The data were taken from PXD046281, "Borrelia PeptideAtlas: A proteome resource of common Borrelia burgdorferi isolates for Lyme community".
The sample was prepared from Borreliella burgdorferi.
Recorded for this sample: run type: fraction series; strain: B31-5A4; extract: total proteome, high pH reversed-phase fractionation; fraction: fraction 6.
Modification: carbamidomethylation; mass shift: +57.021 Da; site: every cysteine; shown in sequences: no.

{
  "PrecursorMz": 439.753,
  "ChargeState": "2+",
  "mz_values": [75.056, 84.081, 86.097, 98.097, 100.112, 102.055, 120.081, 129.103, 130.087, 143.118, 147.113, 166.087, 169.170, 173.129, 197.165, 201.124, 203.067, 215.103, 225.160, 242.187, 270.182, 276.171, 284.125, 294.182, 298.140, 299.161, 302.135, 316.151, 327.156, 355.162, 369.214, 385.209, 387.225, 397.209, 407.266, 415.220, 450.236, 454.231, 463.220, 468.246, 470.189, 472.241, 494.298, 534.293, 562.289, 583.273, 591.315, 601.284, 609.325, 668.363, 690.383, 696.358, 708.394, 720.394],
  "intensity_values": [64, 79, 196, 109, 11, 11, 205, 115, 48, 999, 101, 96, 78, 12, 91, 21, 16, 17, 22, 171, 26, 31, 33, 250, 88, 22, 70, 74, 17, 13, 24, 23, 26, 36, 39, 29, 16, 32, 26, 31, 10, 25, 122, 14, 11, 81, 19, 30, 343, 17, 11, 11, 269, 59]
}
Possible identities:
- (+42.01)-LQTSIFK - 99%
Explained intensity: 29% | Cleavages seen: 4 of 6
What each peak is: 84.081 [Imm-K-NH3]; 86.097 [Imm-L/I]; 120.081 [Imm-F]; 129.103 [y1-H2O+]; 130.087 [y1-NH3+]; 147.113 [y1+]; 276.171 [y2-H2O+]; 294.182 [y2+]; 385.209 [b3+]; 407.266 [y3+]; 454.231 [b4-H2O+]; 472.241 [b4+]; 494.298 [y4+]